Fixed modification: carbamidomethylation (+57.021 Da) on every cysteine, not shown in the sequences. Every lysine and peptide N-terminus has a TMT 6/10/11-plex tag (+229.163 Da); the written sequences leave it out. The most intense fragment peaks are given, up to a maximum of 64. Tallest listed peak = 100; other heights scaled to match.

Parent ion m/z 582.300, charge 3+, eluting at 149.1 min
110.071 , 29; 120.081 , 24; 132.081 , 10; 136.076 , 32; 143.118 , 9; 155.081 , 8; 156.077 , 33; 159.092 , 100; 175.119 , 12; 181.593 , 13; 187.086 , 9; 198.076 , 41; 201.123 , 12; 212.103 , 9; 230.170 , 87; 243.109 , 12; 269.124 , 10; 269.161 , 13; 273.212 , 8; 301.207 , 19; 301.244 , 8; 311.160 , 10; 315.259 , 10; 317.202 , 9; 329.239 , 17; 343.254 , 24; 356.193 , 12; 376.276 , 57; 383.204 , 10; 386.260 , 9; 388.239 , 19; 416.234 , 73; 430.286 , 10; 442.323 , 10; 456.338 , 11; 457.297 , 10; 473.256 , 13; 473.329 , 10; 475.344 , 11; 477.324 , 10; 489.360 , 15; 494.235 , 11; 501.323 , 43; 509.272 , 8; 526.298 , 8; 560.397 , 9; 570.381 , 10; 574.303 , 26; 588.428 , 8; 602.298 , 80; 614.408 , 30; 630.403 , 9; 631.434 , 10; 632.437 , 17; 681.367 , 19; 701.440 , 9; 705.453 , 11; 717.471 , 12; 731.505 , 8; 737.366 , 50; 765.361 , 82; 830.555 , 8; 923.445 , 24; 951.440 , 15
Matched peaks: 156.077 (y(1) +H), 269.161 (y(2) +L), 383.204 (y(3) +N), 681.367 (y(6) +GLQ), 301.207 (b(1) +A), 416.234 (b(2) +D), 473.256 (b(3) +G), 602.298 (b(4) +E), 765.361 (b(5) +Y), 951.440 (b(6) +W), 494.235 (y(4)-NH3), 273.212 (a(1)), 388.239 (a(2)), 574.303 (a(4)), 737.366 (a(5)), 923.445 (a(6)), 243.109 (QN internal), 356.193 (LQN internal), 110.071 (imm. H), 136.076 (imm. Y), 159.092 (imm. W), 230.170 (whole tag)
Likeliest peptide: ADGEYWLGLQNLH
Reliability: confident
Molecular formula: C77[13C]4H118N19[15N]O23 | Calculated monoisotopic mass: 1743.8783 Da | Bonds covered: 10 of 12 | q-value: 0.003 | Observed mass: 1743.878 Da | Residues whose order the peaks leave open: G8-Q10

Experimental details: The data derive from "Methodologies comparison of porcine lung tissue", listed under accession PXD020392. This sample is of Sus scrofa domesticus origin. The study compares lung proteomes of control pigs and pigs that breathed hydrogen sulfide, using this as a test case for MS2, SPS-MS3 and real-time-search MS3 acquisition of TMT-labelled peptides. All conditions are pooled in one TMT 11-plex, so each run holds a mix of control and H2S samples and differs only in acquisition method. Sample conditions: material: lung tissue; tmt mix: control and hydrogen sulfide inhalation lung samples; fraction: fraction 4. Digestion was done with trypsin. Which instrument and fragmentation? Orbitrap Fusion Lumos and HCD.